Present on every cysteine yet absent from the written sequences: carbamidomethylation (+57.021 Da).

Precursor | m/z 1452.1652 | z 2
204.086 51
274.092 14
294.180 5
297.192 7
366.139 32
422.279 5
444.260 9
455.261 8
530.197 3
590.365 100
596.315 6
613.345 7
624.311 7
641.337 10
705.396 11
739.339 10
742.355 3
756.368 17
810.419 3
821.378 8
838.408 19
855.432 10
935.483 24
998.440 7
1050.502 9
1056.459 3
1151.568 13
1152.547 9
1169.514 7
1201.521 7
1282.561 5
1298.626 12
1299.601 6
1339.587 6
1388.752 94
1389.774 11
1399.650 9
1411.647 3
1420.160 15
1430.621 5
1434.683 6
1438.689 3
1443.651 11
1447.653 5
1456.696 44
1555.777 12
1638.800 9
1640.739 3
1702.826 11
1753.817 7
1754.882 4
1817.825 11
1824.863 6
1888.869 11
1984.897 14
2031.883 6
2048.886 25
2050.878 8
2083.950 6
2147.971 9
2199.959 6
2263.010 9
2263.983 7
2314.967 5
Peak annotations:
- 294.180: y2 +FK
- 422.279: y3 +K
- 590.365: y5 +PA
- 705.396: y6 +D
- 935.483: y8 +TE
- 1050.502: y9 +D
- 1151.568: y10 +T
- 1298.626: y11 +F
- 1399.650: y12 +T
- 1456.696: y13 +G
- 1555.777: y14 +V
- 1702.826: y15 +M(ox)
- 1817.825: y16 +D
- 1888.869: y17 +A
- 2048.886: y18 +C
- 2147.971: y19 +V
- 2263.010: y20 +D
- 455.261: b4
- 641.337: b5 +W
- 756.368: b6 +D
- 855.432: b7 +V
- 1201.521: b10 +CAD
- 1447.653: b12 +M(ox)V
- 1438.689: y13-H2O
- 1638.800: y15-CH4SO
- 1753.817: y16-CH4SO
- 1824.863: y17-CH4SO
- 1984.897: y18-CH4SO
- 2031.883: y18-NH3
- 624.311: b5-NH3
- 739.339: b6-NH3
- 838.408: b7-NH3
- 998.440: b8-NH3
- 1430.621: b12-NH3
- 613.345: a5
- 1420.160: p-CH4SO^2
- 1443.651: p-NH3^2
- 297.192: int. PAK
- 444.260: int. PAKF
- 530.197: int. NNWD
Shortlist:
- LLNNWDVCADM(ox)VGTFTDTEDPAKFK - 99%
Modified residues: oxidation on M11
Molecular formula: C127H191N31O43S2
Theoretical neutral mass: 2902.3153 Da
Precursor mass error: +0.2 ppm
Intensity explained: 63%
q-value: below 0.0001
Source protein: Retinol-binding protein 4 (RBP4, P02753)
Protein positions: 81-105
Neutral mass: 2902.316 Da

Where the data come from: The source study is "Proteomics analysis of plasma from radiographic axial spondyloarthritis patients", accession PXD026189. Taxon: Homo sapiens. Recorded for this sample: material: depleted plasma; treatment: adalimumab; clinical group: axial spondyloarthritis, non-responder. Enzyme: trypsin. For these measurements the instrument was Q Exactive HF.